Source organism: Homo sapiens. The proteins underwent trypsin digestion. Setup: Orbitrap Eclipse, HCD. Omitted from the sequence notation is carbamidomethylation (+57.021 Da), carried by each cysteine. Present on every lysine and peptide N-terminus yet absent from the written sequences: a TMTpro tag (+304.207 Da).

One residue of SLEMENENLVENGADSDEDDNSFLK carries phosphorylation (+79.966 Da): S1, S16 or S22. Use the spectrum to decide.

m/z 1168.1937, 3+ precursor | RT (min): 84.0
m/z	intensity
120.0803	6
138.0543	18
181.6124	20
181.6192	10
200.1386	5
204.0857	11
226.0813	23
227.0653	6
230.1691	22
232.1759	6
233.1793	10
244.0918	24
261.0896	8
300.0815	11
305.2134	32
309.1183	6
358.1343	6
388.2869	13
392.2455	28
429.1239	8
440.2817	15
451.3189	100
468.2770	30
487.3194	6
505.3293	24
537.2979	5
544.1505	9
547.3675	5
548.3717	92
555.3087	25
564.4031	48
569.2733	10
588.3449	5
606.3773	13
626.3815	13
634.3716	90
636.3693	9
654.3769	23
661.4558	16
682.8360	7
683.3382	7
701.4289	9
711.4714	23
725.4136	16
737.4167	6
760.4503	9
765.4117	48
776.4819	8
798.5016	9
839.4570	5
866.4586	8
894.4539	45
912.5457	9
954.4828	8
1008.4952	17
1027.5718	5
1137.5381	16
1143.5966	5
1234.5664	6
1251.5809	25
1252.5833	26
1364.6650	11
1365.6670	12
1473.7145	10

The site is S16: SLEMENENLVENGADS[Phospho]DEDDNSFLK. There is a fit between y4 at 798.5016, y5 at 912.5457 and y6 at 1027.5718 and S16, and none between y4 at 798.5016, y5 at 912.5457 and y6 at 1027.5718 and S22. The fragment evidence, b3 at 634.3716, b4 at 765.4117 and b5 at 894.4539, agrees with S16 but not with S1.

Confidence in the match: very high
Fragment matches: 451.3189 -> y1; 564.4031 -> y2; 711.4714 -> y3; 798.5016 -> y4; 912.5457 -> y5; 1027.5718 -> y6; 392.2455 -> b1; 505.3293 -> b2; 634.3716 -> b3; 765.4117 -> b4; 894.4539 -> b5; 1008.4952 -> b6; 1137.5381 -> b7; 1251.5809 -> b8; 1364.6650 -> b9; 487.3194 -> b2-H2O; 606.3773 -> a3; 737.4167 -> a4; 866.4586 -> a5; 226.0813 -> int(EN-H2O); 244.0918 -> int(EN); 261.0896 -> int(EM); 358.1343 -> int(NEN); 120.0803 -> imm. F; 305.2134 -> cleaved tag; 1252.5833 -> b8 13C; 1365.6670 -> b9 13C